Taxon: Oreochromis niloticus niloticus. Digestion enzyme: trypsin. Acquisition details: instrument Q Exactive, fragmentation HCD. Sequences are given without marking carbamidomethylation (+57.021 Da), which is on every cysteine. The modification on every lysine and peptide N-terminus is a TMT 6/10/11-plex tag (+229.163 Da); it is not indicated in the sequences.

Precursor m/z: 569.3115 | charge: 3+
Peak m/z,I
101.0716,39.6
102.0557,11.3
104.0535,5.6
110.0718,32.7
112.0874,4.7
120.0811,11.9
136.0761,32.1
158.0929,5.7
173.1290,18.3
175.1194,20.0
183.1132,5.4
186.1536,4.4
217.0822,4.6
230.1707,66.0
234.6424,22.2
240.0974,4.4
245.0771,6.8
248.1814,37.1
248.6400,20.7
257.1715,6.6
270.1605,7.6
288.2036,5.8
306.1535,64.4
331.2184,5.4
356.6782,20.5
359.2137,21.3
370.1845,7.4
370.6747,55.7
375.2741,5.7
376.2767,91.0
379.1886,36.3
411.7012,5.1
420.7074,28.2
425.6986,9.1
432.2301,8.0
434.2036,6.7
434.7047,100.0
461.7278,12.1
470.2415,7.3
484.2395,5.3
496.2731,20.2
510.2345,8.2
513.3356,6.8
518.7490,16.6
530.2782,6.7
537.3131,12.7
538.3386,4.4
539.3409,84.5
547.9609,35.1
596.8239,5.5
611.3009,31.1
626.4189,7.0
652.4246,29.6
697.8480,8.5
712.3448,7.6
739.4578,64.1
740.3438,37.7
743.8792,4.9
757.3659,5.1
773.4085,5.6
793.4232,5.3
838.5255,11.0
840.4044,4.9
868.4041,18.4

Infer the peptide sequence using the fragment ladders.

Precursor record: m/z 569.3115 | charge 3+ | neutral mass 1704.913 Da.

y fragments, read from the C-terminus, starting with one water and one proton (19.018):
y1 376.2767: +357.2589 = K(+229.16)
y2 539.3409: +163.0642 = Y
y3 652.4246: +113.0837 = L/I
y4 739.4578: +87.0332 = S
y5 838.5255: +99.0677 = V
Final y -> MH+: 867.39 = a gap, left open

b series read N-terminus first; origin at a proton (1.007):
b1 359.2137: +358.2064 = a gap consistent with E, after taking off the terminal +229.16
b2 496.2731: +137.0594 = H
b3 611.3009: +115.0278 = D
b4 740.3438: +129.0429 = E
b5 868.4041: +128.0603 = Q

Partial sequence: (358.2064 Da)HDEQVSLYK. L is written for L/I.

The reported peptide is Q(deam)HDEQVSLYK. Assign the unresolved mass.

358.2064 = (tmt)-Q(deam) (calculated 358.206)
Whole peptide: calculated 1704.909 Da, measured 1704.913.

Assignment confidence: 0.99
Fragment annotation: b5^2 434.7047, y1 376.2767, y2 539.3409, intact tag 230.1707, b3^2 306.1535, y4 739.4578, b4^2 370.6747, imm(Q) 101.0716, b4 740.3438, imm(H) 110.0718, imm(Y) 136.0761, b3 611.3009, y3 652.4246, b1 359.2137, b2^2 248.6400, b2 496.2731, b5 868.4041, b7-H2O^2 518.7490, imm(E) 102.0557, y5 838.5255, b5-H2O^2 425.6986, a4 712.3448, internal DE 245.0771, y8-H2O^2 596.8239, a1 331.2184, b6^2 484.2395, a5 840.4044, internal DE-CO 217.0822